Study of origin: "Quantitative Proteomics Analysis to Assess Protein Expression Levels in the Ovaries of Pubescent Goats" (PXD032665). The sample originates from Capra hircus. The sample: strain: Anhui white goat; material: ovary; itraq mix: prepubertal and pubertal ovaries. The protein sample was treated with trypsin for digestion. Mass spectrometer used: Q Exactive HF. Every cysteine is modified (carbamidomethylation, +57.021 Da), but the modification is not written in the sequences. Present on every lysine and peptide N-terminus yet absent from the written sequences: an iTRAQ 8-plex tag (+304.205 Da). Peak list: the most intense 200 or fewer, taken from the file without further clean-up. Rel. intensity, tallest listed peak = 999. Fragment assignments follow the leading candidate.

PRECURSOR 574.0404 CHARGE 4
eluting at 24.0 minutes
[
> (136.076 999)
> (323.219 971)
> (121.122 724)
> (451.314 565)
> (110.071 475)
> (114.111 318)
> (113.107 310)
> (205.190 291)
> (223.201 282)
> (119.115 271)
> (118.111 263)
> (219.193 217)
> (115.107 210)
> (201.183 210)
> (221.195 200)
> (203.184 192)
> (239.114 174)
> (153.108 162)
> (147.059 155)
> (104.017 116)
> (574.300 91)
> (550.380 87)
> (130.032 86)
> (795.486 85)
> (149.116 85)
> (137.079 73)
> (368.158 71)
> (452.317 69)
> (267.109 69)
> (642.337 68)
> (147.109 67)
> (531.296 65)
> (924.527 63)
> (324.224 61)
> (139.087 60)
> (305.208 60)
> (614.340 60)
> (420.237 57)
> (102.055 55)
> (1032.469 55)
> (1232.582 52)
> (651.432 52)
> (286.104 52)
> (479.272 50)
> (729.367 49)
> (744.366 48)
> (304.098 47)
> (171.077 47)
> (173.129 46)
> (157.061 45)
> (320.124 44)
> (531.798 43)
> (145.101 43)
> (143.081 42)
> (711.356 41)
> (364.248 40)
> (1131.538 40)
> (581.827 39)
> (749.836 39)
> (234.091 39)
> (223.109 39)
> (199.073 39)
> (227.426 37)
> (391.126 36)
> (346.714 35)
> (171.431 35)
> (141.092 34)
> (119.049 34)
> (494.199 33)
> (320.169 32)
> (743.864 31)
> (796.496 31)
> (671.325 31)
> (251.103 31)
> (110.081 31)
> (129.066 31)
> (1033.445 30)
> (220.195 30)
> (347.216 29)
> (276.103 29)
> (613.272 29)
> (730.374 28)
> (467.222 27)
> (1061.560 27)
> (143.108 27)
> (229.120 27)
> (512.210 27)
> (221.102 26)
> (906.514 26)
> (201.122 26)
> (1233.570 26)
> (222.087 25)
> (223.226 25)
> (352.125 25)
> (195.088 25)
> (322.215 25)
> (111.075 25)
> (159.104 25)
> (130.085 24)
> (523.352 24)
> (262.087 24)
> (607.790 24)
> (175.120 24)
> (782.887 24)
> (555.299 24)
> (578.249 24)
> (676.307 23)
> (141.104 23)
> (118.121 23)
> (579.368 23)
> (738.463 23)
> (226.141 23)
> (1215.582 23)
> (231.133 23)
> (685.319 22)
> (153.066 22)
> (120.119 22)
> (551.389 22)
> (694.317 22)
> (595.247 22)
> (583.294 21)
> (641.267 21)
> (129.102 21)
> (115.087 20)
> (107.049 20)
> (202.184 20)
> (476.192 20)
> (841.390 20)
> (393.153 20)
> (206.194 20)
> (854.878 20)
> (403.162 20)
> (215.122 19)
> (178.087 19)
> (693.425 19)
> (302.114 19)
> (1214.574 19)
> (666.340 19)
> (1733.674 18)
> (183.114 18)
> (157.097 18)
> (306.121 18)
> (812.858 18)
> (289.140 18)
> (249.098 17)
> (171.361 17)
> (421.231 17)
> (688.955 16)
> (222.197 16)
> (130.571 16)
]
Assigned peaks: 451.314 y1; 550.380 y2; 651.432 y3; 738.463 y4; 795.486 y5; 924.527 y6; 531.296 y7 2+; 581.827 y8 2+; 421.231 y9 3+; 782.887 y11 2+; 479.272 b2; 642.337 b3; 729.367 b4; 1032.469 b6; 1131.538 b7; 1232.582 b8; 685.319 b9 2+; 749.836 b10 2+; 906.514 y6-H2O; 711.356 b4-H2O; 1214.574 b8-H2O; 676.307 b9-H2O 2+; 812.858 b12-H2O 2+; 364.248 a1; 614.340 a3; 391.126 SCE(+14.02) internal; 403.162 CE(+14.02)V internal; 467.222 VTHE internal; 102.055 imm. E; 110.071 imm. H; 136.076 imm. Y; 113.107 tag reporter; 114.111 tag reporter; 115.107 tag reporter; 118.111 tag reporter; 118.121 tag reporter; 119.115 tag reporter; 120.119 tag reporter; 121.122 tag reporter; 111.075 imm. H 13C; 137.079 imm. Y 13C; 452.317 y1 13C; 531.798 y7 2+ 13C; 551.389 y2 13C; 730.374 b4 13C; 796.496 y5 13C; 1215.582 b8-H2O 13C
Candidate: SSYSCE(+14.02)VTHEGSTVK
How sure: probable, 90%
Runners-up: none close
Precursor error: -8.4 ppm
Explained intensity: 49%
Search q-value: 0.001